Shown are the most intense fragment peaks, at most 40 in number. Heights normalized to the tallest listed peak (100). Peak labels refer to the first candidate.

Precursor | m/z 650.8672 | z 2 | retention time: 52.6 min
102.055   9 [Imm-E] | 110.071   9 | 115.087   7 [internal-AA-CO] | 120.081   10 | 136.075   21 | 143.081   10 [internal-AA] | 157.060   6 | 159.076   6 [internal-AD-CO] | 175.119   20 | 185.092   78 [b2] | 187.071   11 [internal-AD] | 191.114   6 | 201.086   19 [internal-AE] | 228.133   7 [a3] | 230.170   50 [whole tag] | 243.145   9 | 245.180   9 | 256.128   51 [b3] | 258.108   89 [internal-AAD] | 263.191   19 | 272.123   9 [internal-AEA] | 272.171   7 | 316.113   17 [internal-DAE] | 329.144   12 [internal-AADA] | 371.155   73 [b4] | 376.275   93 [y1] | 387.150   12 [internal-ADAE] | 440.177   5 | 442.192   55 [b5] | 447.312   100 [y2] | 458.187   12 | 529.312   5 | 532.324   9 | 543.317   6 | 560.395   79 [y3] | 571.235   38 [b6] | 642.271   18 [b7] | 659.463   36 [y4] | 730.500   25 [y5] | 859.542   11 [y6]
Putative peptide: (ac)-AAADAEAVLAK(tmt) (99%)
Modified residues: acetylation on the N-terminus and a TMT 6/10/11-plex tag on K11; Chemical formula: C54[13C]4H98N13[15N]O19; Theoretical neutral mass: 1299.7237 Da; Explained intensity: 86%; From protein: [histone H3]-lysine(9) N-methyltransferase (Ehmt1, Z4YJZ7); Protein positions: 2-12; Taxon: Mus musculus; Order not shown by the fragments: A1-A2

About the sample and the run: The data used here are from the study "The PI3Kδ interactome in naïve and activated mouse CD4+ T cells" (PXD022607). The sample was prepared from Mus musculus. Enzymatic digestion was performed using trypsin. Peptides were fragmented with HCD and the spectra were recorded on Q Exactive Plus.